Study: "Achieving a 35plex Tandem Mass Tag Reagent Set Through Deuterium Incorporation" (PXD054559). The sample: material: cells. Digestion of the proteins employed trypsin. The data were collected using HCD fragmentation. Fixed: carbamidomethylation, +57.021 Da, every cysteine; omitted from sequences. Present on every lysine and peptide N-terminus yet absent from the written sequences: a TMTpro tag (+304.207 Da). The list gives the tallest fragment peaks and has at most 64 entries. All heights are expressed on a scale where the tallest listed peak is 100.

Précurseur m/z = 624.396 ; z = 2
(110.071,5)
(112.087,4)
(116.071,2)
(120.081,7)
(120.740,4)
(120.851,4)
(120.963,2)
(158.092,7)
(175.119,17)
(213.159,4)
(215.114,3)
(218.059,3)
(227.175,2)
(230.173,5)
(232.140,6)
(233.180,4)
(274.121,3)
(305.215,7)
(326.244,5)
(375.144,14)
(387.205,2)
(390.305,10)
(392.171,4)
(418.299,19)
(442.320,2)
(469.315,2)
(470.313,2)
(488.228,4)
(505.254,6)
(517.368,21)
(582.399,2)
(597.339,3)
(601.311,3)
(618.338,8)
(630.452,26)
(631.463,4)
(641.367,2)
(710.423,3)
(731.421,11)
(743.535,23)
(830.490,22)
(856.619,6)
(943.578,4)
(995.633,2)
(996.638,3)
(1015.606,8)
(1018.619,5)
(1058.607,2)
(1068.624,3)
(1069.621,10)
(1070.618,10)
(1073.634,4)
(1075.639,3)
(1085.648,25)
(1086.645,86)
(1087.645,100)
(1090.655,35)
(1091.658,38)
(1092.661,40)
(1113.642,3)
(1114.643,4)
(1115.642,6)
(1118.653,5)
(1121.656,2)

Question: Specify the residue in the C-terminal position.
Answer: R, that is, arginine.

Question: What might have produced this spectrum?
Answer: IVILLCGR - secure, 99%

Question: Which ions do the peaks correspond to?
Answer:
- b3, 630.452
- b4, 743.535
- y7, 830.490
- b2, 517.368
- b1, 418.299
- y1, 175.119
- y3-NH3, 375.144
- y6, 731.421
- a1, 390.305
- y5, 618.338
- tag ion, 305.215
- y1-NH3, 158.092
- b5, 856.619
- y4, 505.254
- y2, 232.140
- internal-VIL, 326.244
- y3, 392.171
- imm. R-NH3, 112.087
- y4-NH3, 488.228
- y5-NH3, 601.311
- y2-NH3, 215.114
- internal-LLC, 387.205

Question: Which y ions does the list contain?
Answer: y1, y2, y3, y4, y5, y6 and y7.

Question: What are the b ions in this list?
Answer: b1, b2, b3, b4 and b5.